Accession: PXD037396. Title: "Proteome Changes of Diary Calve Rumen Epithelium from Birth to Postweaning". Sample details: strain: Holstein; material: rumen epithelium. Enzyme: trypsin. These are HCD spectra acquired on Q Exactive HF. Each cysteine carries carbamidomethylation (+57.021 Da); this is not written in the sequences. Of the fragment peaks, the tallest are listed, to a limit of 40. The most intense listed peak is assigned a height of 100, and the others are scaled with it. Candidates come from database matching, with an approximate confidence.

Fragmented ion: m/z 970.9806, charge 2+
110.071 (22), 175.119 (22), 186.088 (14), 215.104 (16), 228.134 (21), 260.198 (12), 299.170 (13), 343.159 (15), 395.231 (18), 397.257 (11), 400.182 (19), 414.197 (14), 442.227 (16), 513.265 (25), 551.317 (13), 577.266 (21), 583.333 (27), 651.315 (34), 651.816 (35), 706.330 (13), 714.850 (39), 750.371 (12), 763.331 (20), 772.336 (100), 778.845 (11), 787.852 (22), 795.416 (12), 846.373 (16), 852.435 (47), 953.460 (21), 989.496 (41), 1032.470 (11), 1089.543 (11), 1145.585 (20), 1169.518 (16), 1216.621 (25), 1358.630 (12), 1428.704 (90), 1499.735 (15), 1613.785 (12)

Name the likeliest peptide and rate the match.
VDINAPDAGVHGPDWHLK
ID confidence: 99%
Next best: none

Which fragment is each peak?
260.198 (y2+), 397.257 (y3+), 583.333 (y4+), 795.416 (y6+), 852.435 (y7+), 989.496 (y8+), 1145.585 (y10+), 1216.621 (y11+), 1428.704 (y13+), 714.850 (y13++), 1499.735 (y14+), 750.371 (y14++), 1613.785 (y15+), 215.104 (b2+), 442.227 (b4+), 513.265 (b5+), 1089.543 (b11+), 1358.630 (b14+), 186.088 (int NA), 228.134 (int IN), 299.170 (int INA), 343.159 (int DIN), 414.197 (int DINA), 110.071 (immonium H)